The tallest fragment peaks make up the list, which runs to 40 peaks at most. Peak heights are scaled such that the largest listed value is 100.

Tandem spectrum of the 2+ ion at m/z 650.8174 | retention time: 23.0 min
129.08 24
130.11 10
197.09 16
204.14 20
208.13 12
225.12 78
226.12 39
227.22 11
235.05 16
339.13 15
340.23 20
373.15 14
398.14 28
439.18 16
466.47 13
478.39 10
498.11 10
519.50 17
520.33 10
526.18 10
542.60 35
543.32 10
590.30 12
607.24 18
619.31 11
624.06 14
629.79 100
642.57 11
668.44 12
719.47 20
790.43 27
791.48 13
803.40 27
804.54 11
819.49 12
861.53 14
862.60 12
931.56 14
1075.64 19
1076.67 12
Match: M[Oxidation]SYIAEAPM[Oxidation]KK, 0.90
Formula: C56H93N13O18S2
Calculated monoisotopic mass: 1299.6203 Da
Precursor error: -0.0 ppm
Matched intensity: 18%
Bond coverage: 5 of 10
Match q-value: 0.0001
Source protein: Histidine triad (HIT) protein (MSMEI_2858, I7G0X1)
Residues: 29-39
Protein's organism: Mycolicibacterium smegmatis
Residues the ladder does not order: M1-S2, A7-K11
Ion assignments: 398.14 is b3, 790.43 is y7, 129.08 is y1-H2O, 719.47 is y6, 235.05 is b2, 791.48 is y7 M+1, 590.30 is y5

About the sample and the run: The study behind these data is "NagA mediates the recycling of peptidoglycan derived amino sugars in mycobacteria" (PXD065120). The biological material was derived from Mycolicibacterium smegmatis. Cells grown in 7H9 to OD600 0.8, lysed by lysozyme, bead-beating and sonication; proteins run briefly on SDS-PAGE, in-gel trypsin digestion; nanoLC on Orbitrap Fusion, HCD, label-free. Sample conditions: material: whole cells; medium: Middlebrook 7H9; time: mid-exponential phase (OD600 0.8); genotype: nagA deletion mutant. Digestion was done with trypsin. Mass spectrometer: Orbitrap Fusion. The fragment scans are low resolution (about ±0.5 m/z).